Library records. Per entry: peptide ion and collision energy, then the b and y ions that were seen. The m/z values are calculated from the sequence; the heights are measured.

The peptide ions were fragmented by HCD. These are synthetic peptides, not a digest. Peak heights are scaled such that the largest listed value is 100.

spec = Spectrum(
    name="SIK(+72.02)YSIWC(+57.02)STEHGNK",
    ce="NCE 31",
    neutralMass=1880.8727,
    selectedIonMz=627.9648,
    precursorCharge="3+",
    data=[(131.081, 15, "y2 2+"), (147.113, 100, "y1"), (201.123, 94, "b2"), (228.122, 26, "y4 2+"), (261.156, 17, "y2"), (318.177, 63, "y3"), (326.171, 1, "b5 2+"), (386.683, 10, "y7 2+"), (401.239, 91, "b3"), (455.236, 85, "y4"), (475.753, 4, "b7 2+"), (564.303, 57, "b4"), (584.279, 5, "y5"), (685.326, 37, "y6"), (764.419, 9, "b6"), (772.358, 100, "y7"), (782.859, 16, "b12 2+"), (932.389, 6, "y8"), (950.498, 3, "b7")]
)

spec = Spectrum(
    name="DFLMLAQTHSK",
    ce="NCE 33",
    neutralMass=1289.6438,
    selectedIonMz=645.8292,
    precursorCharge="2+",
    data=[(147.113, 12, "y1"), (234.145, 9, "y2"), (263.103, 100, "b2"), (371.204, 17, "y3"), (376.187, 62, "b3"), (392.719, 6, "y7 2+"), (458.239, 5, "y8 2+"), (472.251, 25, "y4"), (507.227, 11, "b4"), (514.781, 6, "y9 2+"), (600.310, 13, "y5"), (620.311, 3, "b5"), (671.347, 61, "y6"), (691.348, 4, "b6"), (784.431, 74, "y7"), (915.472, 71, "y8"), (1028.556, 19, "y9")]
)

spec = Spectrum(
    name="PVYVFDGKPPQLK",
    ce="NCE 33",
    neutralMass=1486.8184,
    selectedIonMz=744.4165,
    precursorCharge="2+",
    data=[(147.113, 12, "y1"), (197.128, 82, "b2"), (260.197, 5, "y2"), (360.192, 64, "b3"), (459.260, 12, "b4"), (485.308, 9, "y4"), (515.290, 3, "y9 2+"), (582.361, 100, "y5"), (646.356, 2, "y11 2+"), (710.456, 2, "y6"), (721.356, 2, "b6"), (767.477, 15, "y7"), (882.504, 12, "y8"), (906.472, 2, "b8"), (1029.573, 22, "y9"), (1128.641, 8, "y10"), (1291.704, 3, "y11")]
)

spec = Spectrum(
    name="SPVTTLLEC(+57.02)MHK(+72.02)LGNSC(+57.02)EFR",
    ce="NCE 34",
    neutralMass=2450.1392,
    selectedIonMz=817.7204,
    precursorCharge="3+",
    data=[(175.119, 26, "y1"), (185.092, 100, "b2"), (284.160, 45, "b3"), (322.187, 35, "y2"), (385.208, 17, "b4"), (869.357, 15, "y7"), (870.369, 7, "y13 2+")]
)

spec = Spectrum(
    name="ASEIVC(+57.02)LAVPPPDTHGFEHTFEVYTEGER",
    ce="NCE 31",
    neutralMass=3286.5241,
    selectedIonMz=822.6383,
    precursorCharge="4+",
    data=[(159.076, 14, "b2"), (175.119, 35, "y1"), (181.095, 1, "y3 2+"), (288.119, 29, "b3"), (304.162, 1, "y2"), (361.183, 12, "y3"), (401.203, 21, "b4"), (490.226, 4, "y4"), (500.271, 22, "b5"), (591.273, 14, "y5"), (660.302, 8, "b6"), (684.315, 5, "y11 2+"), (685.301, 10, "y17 3+"), (717.652, 8, "y18 3+"), (720.346, 4, "b20 3+"), (748.836, 7, "y12 2+"), (750.003, 16, "y19 3+"), (754.337, 6, "y6"), (773.386, 10, "b7"), (782.354, 48, "y20 3+"), (812.383, 4, "b22 3+"), (815.377, 1, "y21 3+"), (822.906, 100, "b16 2+"), (844.423, 24, "b8"), (850.881, 4, "y14 2+"), (853.405, 22, "y7"), (930.094, 3, "y24 3+"), (969.935, 13, "y16 2+"), (976.457, 2, "b26 3+"), (1027.448, 7, "y17 2+"), (1040.544, 4, "b10"), (1075.974, 30, "y18 2+"), (1124.501, 48, "y19 2+"), (1129.516, 7, "y9"), (1173.027, 69, "y20 2+"), (1222.561, 1, "y21 2+"), (1230.564, 9, "y10"), (1349.677, 3, "b13"), (1367.623, 3, "y11"), (1496.665, 1, "y12"), (1500.714, 2, "y26 2+"), (1587.784, 3, "b15"), (1643.734, 2, "y13"), (1837.814, 1, "y15")]
)

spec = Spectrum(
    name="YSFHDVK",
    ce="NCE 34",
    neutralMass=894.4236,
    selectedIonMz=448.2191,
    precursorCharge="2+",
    data=[(147.113, 100, "y1"), (246.181, 63, "y2"), (249.637, 5, "y4 2+"), (251.103, 11, "b2"), (323.171, 9, "y5 2+"), (361.208, 24, "y3"), (366.687, 17, "y6 2+"), (375.166, 7, "b6 2+"), (498.267, 43, "y4"), (645.336, 28, "y5"), (650.257, 25, "b5"), (732.367, 69, "y6")]
)